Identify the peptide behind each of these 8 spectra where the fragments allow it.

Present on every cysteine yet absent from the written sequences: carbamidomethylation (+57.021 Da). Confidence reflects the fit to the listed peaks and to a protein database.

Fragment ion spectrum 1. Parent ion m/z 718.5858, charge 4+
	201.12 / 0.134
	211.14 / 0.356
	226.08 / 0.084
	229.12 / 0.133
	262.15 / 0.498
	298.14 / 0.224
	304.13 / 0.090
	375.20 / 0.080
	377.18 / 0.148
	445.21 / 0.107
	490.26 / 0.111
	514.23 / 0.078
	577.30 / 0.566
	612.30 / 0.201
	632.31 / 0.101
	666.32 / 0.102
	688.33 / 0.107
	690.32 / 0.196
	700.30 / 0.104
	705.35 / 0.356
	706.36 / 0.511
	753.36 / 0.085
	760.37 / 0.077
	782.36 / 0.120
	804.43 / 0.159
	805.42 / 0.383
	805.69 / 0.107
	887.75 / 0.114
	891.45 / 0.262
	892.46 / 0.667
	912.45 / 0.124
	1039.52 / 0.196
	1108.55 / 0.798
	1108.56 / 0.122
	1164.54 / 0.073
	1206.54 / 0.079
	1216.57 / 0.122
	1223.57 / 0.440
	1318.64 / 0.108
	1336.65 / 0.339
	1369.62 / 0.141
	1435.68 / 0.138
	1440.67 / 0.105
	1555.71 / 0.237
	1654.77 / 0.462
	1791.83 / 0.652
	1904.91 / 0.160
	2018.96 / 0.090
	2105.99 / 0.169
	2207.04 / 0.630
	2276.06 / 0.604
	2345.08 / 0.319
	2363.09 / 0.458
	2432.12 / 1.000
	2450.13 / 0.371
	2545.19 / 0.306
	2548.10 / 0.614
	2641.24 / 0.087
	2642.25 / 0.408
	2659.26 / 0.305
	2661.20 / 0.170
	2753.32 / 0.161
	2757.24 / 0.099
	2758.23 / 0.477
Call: LPISS[Phospho]STSNLHVDREQDVITCYEK (25%); else LPISSS[Phospho]TSNLHVDREQDVITCYEK (25%); else LPIS[Phospho]SSTSNLHVDREQDVITCYEK (20%); else LPISSST[Phospho]SNLHVDREQDVITCYEK (15%)
Too few site-determining ions to place the modification firmly.
From protein: Tetratricopeptide repeat protein 7B (TTC7B, Q86TV6); Observed mass: 2870.314 Da
Assignments (first sequence): 211.14 [b2], 514.23 [y8++], 690.32 [y23++++], 700.30 [y5], 887.75 [y22+++], 912.45 [y7], 1440.67 [y11], 1555.71 [y12], 1654.77 [y13], 1791.83 [y14], 1904.91 [y15], 2018.96 [y16], 2105.99 [y17], 2207.04 [y18], 2276.06 [y19-H2O], 2363.09 [y20-H3PO4], 2450.13 [y21-H3PO4], 2548.10 [y21], 2661.20 [y22], 2758.23 [y23]

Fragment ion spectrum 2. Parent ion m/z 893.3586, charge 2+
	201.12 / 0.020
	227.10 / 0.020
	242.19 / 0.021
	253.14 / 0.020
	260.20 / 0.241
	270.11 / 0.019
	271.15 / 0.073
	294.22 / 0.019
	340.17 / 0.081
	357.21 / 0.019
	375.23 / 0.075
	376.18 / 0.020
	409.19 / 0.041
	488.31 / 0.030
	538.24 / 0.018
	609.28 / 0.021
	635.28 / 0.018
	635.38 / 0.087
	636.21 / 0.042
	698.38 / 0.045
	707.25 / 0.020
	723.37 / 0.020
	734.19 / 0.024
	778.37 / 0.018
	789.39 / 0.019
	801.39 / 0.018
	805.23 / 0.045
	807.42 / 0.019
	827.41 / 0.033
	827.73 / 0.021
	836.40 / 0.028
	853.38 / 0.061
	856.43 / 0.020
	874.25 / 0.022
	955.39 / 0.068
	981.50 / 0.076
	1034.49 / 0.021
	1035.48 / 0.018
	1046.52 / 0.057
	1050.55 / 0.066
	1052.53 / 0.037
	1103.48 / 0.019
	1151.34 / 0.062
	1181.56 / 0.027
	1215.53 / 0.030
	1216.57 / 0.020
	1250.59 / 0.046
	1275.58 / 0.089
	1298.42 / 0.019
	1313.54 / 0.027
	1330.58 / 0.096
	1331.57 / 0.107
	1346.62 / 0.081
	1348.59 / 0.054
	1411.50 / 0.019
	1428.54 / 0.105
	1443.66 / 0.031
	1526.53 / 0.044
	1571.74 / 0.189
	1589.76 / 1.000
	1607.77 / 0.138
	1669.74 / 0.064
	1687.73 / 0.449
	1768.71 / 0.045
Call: RNS[Phospho]S[Phospho]EASSGDFLDLK (99%)
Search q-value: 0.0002; From protein: Jupiter microtubule associated homolog 1 (JPT1, Q9UK76); Observed mass: 1784.703 Da; Residues the ladder does not order: R1-N2, G9-D10, L14-K15
Assignments: 242.19 [y2-H2O], 253.14 [b2-H2O], 260.20 [y2], 271.15 [b2], 340.17 [b3-H3PO4], 357.21 [y3-H2O], 375.23 [y3], 488.31 [y4], 635.38 [y5], 636.21 [b5-H3PO4], 707.25 [b6-H3PO4], 734.19 [b5], 805.23 [b6], 807.42 [y7], 874.25 [b7-H2O], 981.50 [y9], 1052.53 [y10], 1151.34 [b10], 1181.56 [y11], 1250.59 [y12-H3PO4], 1298.42 [b11], 1411.50 [b12], 1428.54 [b13-H3PO4], 1526.53 [b13]

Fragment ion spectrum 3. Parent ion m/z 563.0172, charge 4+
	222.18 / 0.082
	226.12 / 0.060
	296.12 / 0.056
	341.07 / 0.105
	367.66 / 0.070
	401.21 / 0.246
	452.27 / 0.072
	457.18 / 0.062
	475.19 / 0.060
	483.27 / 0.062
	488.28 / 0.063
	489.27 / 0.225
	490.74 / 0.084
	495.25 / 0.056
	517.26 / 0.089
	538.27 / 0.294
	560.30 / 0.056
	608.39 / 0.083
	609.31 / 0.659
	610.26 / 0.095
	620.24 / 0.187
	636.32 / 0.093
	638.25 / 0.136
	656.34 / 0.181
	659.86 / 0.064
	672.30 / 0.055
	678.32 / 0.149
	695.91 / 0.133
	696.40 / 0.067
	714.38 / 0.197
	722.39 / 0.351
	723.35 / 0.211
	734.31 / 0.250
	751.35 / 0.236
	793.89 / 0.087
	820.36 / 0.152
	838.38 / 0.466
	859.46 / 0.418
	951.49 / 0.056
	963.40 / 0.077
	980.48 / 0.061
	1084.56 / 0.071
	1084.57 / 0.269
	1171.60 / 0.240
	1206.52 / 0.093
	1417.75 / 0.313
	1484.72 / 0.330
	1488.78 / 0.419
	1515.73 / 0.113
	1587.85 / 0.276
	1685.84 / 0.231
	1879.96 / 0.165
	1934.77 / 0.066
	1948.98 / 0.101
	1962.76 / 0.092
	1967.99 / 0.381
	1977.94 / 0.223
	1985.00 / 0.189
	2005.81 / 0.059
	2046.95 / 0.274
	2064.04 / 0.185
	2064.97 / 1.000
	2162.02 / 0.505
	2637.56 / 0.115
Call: S[Phospho]PSGLRSPSESPQHIAHPER (55%); else SPSGLRS[Phospho]PSESPQHIAHPER (25%); else other (20%)
Too few site-determining ions to place the modification firmly.
Observed mass: 2248.040 Da
Assignments (first sequence): 401.21 [y3], 490.74 [b10-H3PO4++], 538.27 [y4], 609.31 [y5], 722.39 [y6], 859.46 [y7], 980.48 [b10-H3PO4], 1084.57 [y9], 1171.60 [y10], 1484.72 [y13], 1879.96 [y17-H2O], 1985.00 [y18], 2064.04 [y19-H2O]

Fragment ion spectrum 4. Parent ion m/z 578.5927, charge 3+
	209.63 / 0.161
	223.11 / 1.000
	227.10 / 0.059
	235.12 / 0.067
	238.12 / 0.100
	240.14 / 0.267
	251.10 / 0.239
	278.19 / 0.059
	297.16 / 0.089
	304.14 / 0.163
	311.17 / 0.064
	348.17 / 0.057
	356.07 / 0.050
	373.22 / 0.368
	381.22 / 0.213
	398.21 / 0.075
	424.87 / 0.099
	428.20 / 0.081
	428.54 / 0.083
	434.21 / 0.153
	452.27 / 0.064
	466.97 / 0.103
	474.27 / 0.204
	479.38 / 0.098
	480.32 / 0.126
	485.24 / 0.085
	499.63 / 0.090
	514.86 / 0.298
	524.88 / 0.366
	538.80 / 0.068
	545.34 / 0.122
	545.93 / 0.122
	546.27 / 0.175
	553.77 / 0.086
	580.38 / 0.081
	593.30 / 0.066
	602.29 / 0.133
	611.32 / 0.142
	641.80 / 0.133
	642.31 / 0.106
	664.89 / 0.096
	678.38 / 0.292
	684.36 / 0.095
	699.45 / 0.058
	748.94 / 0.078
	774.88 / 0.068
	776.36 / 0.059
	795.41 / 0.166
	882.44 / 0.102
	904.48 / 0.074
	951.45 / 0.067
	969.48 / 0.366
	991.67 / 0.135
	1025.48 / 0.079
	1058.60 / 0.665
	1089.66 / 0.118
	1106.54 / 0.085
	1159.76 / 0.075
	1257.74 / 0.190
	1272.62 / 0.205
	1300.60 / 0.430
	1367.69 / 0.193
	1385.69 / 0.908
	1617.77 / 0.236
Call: SYIS[Phospho]PHSSPSHTPTR (99%)
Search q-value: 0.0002; From protein: Autophagy-related protein 2 homolog B (ATG2B, Q96BY7); Observed mass: 1732.756 Da; Residues the ladder does not order: S1-Y2, I3-S4, P9-S10, P13-R15
Assignments: 223.11 [a2], 235.12 [int PH], 251.10 [b2], 297.16 [y5-H2O++], 373.22 [y3], 398.21 [y7++], 474.27 [y4], 485.24 [y9++], 545.93 [prec-H3PO4+++], 553.77 [y10++], 593.30 [y11-H2O++], 602.29 [y11++], 611.32 [y5], 774.88 [y14-H3PO4++], 795.41 [y7], 882.44 [y8], 951.45 [y9-H2O], 969.48 [y9], 1025.48 [b10-H3PO4], 1106.54 [y10], 1272.62 [y12-H3PO4], 1385.69 [y13-H3PO4]

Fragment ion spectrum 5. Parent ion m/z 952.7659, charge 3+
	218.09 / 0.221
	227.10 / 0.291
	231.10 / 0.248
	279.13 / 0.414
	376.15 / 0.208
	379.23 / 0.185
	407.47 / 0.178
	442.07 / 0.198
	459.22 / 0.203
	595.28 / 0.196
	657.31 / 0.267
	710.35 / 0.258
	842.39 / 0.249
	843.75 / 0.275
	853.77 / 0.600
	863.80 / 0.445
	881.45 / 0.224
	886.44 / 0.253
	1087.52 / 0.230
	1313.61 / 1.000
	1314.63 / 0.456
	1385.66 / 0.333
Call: [Gln->pyro-Glu]-QLAYSTVGT[Phospho]PDYIAPEVFMQTGYNK (30%); else [Gln->pyro-Glu]-QLAYSTVGTPDY[Phospho]IAPEVFMQTGYNK (10%); else [Gln->pyro-Glu]-QLAYS[Phospho]TVGTPDYIAPEVFMQTGYNK (10%); else [Gln->pyro-Glu]-QLAYST[Phospho]VGTPDYIAPEVFMQTGYNK (5%); else other (45%)
Too few site-determining ions to place the modification firmly.
Observed mass: 2855.276 Da
Assignments (first sequence): 279.13 [b3-NH3], 376.15 [int PDY], 459.22 [b4], 657.31 [y11++], 710.35 [y6], 886.44 [b9-H3PO4], 1087.52 [y9], 1313.61 [y11]

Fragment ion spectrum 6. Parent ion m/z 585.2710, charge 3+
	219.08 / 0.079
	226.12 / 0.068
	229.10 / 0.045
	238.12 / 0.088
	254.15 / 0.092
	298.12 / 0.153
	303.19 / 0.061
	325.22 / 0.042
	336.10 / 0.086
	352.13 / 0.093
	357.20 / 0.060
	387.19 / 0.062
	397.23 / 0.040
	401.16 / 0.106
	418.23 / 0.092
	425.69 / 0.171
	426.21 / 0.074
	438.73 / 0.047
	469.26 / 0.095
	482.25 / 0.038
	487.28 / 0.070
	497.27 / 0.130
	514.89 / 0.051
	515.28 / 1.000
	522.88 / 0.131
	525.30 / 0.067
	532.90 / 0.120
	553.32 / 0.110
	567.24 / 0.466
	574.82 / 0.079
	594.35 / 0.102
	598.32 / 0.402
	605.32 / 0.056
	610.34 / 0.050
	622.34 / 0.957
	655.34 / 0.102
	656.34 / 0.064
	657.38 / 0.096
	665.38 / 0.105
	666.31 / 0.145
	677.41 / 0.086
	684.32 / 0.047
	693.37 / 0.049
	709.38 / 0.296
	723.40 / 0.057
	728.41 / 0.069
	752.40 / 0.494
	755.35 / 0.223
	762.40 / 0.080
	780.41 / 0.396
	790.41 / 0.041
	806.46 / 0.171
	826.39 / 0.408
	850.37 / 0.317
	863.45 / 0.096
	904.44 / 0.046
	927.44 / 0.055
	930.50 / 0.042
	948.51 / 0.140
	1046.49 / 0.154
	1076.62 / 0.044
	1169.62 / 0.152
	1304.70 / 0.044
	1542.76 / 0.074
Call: LAS[Phospho]PMKPVPGT[Phospho]PPSSK (99%)
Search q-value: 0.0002; From protein: Mediator of RNA polymerase II transcription subunit 1 (MED1, Q15648); Observed mass: 1752.791 Da; Residues the ladder does not order: L1-S3, P4-K6, P7-V8, P9-T11, P13-K16
Assignments: 229.10 [int PM], 254.15 [b3-H3PO4], 325.22 [int KPV], 336.10 [int AS[Phospho]P], 352.13 [b3], 357.20 [int PMK], 418.23 [y4], 425.69 [y8++], 497.27 [y5-H2O], 515.28 [y5], 553.32 [int PMKPV], 598.32 [y6-H3PO4], 610.34 [b6-H3PO4], 655.34 [y7-H3PO4], 752.40 [y8-H3PO4], 806.46 [b8-H3PO4], 850.37 [y8], 904.44 [b8], 948.51 [y10-H3PO4], 1046.49 [y10], 1076.62 [y11-H3PO4], 1304.70 [y13-H3PO4], 1542.76 [y15-H3PO4]

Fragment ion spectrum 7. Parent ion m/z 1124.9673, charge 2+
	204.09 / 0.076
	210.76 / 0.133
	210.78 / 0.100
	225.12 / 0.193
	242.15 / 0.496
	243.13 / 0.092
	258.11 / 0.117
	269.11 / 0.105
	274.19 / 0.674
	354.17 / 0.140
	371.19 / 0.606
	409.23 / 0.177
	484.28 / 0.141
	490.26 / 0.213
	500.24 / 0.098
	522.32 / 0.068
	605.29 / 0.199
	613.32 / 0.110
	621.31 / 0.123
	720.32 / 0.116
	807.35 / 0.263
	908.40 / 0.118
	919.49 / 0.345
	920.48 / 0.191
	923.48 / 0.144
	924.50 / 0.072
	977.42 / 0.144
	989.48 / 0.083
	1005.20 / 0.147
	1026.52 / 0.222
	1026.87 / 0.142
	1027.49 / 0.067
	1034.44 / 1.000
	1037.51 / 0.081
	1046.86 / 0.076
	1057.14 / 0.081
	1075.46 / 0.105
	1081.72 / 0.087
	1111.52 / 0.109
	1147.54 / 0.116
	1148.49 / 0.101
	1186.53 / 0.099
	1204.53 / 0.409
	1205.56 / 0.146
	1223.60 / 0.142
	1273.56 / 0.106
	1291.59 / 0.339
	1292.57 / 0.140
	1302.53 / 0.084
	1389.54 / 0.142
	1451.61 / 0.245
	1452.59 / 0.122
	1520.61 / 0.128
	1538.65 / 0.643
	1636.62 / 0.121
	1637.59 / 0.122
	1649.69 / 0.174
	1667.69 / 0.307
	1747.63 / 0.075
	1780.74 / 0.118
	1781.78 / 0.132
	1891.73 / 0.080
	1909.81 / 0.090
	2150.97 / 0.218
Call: LQELESCSGLGS[Phospho]TSDDTDVR (98%)
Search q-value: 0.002; From protein: GTPase-activating protein and VPS9 domain-containing protein 1 (GAPVD1, Q14C86); Observed mass: 2247.920 Da; Residues the ladder does not order: L1-Q2, S6-S8, G9-S12, T17-D18, V19-R20
Assignments: 225.12 [b2-NH3], 242.15 [b2], 243.13 [int EL], 258.11 [int QE], 274.19 [y2], 354.17 [b3-NH3], 371.19 [b3], 484.28 [b4], 490.26 [y4], 500.24 [int QELE], 605.29 [y5], 613.32 [b5], 720.32 [y6], 807.35 [y7], 908.40 [y8], 977.42 [y9-H3PO4], 1034.44 [y10-H3PO4], 1147.54 [y11-H3PO4], 1291.59 [y13-H3PO4], 1302.53 [y12], 1451.61 [y14-H3PO4], 1538.65 [y15-H3PO4], 1636.62 [y15], 1667.69 [y16-H3PO4], 1909.81 [y18-H3PO4]

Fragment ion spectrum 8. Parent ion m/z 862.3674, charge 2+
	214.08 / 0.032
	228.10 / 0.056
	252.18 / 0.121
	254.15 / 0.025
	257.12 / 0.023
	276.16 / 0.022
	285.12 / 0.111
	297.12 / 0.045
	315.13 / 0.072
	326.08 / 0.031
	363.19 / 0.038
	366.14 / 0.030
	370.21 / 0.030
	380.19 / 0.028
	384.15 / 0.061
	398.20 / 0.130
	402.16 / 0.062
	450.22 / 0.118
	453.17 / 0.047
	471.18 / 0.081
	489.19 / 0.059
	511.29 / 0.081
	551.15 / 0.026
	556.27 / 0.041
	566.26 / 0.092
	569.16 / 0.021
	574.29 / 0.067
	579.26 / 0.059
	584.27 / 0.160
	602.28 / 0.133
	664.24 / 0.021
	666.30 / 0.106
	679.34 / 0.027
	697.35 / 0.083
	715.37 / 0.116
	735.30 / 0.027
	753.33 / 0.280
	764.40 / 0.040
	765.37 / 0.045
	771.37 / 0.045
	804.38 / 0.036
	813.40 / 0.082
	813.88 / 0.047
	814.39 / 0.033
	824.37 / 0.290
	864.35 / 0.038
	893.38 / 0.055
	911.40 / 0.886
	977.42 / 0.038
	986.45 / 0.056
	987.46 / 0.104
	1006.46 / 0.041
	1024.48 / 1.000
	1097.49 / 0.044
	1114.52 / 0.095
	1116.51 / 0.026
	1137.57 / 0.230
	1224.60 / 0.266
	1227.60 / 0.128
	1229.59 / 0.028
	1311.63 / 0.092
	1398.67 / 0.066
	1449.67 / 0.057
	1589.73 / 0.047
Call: T[Phospho]GSSSSILSASSESSEK (60%); else TGS[Phospho]SSSILSASSESSEK (40%)
Too few site-determining ions to place the modification firmly.
From protein: Adenomatous polyposis coli protein (APC, P25054); Observed mass: 1722.720 Da
Assignments (first sequence): 228.10 [b3-H3PO4], 276.16 [y2], 315.13 [b4-H3PO4], 326.08 [b3], 363.19 [y3], 402.16 [b5-H3PO4], 450.22 [y4], 489.19 [b6-H3PO4], 569.16 [b6-H2O], 579.26 [y5], 602.28 [b7-H3PO4], 666.30 [y6], 715.37 [b8-H3PO4], 753.33 [y7], 824.37 [y8], 893.38 [y9-H2O], 911.40 [y9], 1006.46 [y10-H2O], 1024.48 [y10], 1137.57 [y11], 1224.60 [y12], 1311.63 [y13], 1398.67 [y14]

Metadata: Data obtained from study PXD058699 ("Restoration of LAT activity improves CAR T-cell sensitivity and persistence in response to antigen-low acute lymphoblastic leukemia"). The sample was prepared from Homo sapiens. enzyme=trypsin. Spectra were acquired on Q Exactive HF-X. Where isotope peaks gave a fragment's charge, it was converted to its singly charged m/z.